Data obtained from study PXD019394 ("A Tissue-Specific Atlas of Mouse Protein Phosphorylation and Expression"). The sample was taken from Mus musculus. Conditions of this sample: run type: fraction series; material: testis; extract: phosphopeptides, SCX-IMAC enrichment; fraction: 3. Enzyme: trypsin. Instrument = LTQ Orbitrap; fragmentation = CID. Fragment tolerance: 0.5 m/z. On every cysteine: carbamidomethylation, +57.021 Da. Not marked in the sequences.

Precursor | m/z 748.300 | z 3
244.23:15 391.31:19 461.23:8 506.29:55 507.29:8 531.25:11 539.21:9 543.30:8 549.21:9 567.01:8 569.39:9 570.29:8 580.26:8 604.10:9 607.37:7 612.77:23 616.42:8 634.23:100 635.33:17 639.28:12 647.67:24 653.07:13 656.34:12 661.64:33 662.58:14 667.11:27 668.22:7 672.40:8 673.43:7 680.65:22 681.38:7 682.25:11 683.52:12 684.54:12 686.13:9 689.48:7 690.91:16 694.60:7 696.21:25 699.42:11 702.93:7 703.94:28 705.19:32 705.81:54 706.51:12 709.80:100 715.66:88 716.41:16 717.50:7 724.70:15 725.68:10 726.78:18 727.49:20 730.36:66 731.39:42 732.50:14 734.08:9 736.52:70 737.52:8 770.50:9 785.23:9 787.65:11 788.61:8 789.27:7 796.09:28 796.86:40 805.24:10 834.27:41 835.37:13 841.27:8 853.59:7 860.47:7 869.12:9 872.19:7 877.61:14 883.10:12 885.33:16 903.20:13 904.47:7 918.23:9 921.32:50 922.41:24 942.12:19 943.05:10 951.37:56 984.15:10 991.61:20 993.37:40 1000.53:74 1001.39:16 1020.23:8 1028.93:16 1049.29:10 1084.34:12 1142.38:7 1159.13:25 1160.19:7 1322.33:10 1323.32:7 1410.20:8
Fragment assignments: 461.23 y8 2+, 506.29 y4, 507.29 y4 13C, 531.25 b10-H3PO4 2+, 539.21 b5, 580.26 b10 2+, 607.37 y10 2+, 612.77 b11-H3PO4 2+, 634.23 y5, 635.33 y5 13C, 656.34 b12-H3PO4 2+, 661.64 b11 2+, 667.11 b6, 668.22 b6 13C, 680.65 y11 2+, 696.21 b12-H2O 2+, 705.19 b12 2+, 715.66 precursor-H3PO4 3+, 785.23 b8-H3PO4, 789.27 y13 2+, 805.24 b14 2+, 834.27 y7, 835.37 y7 13C, 860.47 b15-H2O 2+, 921.32 y8, 922.41 y8 13C, 951.37 b17-H3PO4 2+, 993.37 y16 2+, 1000.53 b17 2+, 1028.93 y17 2+, 1049.29 b18 2+, 1084.34 y9, 1322.33 b11, 1323.32 b11 13C
ID: SVAS[Phospho]NQSEM[Oxidation]EYSSLQDM[Oxidation]PK
Posterior probability: 75%
Alternative assignments: S[Phospho]VASNQSEM[Oxidation]EYSSLQDM[Oxidation]PK, 15%; SVASNQS[Phospho]EM[Oxidation]EYSSLQDM[Oxidation]PK, 10%
The doubt is over which residue is modified.
Organism: Mus musculus | Measured neutral mass: 2241.878 Da